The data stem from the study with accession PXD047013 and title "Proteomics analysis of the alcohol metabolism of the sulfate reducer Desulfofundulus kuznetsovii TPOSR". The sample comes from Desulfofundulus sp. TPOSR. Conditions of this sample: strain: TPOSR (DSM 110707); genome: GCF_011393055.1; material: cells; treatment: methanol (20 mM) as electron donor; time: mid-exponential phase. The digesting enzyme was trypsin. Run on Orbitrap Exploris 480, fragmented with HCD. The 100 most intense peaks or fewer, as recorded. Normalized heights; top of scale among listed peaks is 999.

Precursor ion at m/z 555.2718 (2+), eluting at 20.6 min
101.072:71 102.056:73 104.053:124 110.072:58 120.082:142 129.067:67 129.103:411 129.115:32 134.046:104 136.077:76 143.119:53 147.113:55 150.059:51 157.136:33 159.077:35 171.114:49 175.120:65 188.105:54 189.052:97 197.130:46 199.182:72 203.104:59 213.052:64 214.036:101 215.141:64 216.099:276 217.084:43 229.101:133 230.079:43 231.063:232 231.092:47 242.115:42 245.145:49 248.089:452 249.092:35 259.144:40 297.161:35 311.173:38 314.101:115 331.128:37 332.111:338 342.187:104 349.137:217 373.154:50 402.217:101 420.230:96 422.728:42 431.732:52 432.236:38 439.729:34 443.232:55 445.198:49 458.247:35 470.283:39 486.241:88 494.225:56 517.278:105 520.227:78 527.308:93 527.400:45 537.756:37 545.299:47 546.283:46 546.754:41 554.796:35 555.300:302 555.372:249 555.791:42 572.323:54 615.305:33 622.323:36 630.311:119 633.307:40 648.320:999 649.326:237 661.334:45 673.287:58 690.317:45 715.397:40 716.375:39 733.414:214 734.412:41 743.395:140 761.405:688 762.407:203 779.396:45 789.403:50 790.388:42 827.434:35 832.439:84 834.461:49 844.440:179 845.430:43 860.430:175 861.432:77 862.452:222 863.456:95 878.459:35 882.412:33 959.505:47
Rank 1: KFGSPMITND
Est. probability: 0.99
Mods: none
Theoretical neutral mass: 1108.5223 Da
Error: +6.1 ppm
Bond coverage: 6 of 9
Peak assignments: 104.053 imm M; 120.082 imm F; 134.046 y1+; 188.105 int(TN-CO); 197.130 int(IT-H2O); 215.141 int(IT); 216.099 int(TN); 229.101 int(PM); 230.079 y2-H2O+; 231.063 y2-NH3+; 242.115 int(GSP); 248.089 y2+; 249.092 y2+ 13C; 259.144 b5++; 331.128 y3-H2O+; 332.111 y3-NH3+; 342.187 int(PMI); 349.137 y3+; 373.154 int(GSPM); 402.217 b4-H2O+; 420.230 b4+; 422.728 b8-H2O++; 431.732 b8++; 432.236 b8++ 13C; 443.232 int(PMIT); 445.198 y4-NH3+; 517.278 b5+; 546.754 precursor-NH3++; 630.311 b6-H2O+; 648.320 b6+; 649.326 b6+ 13C; 673.287 y6-NH3+; 690.317 y6+; 733.414 a7+; 734.412 a7+ 13C; 743.395 b7-H2O+; 761.405 b7+; 762.407 b7+ 13C; 834.461 a8+; 844.440 b8-H2O+; 845.430 b8-NH3+; 862.452 b8+; 863.456 b8+ 13C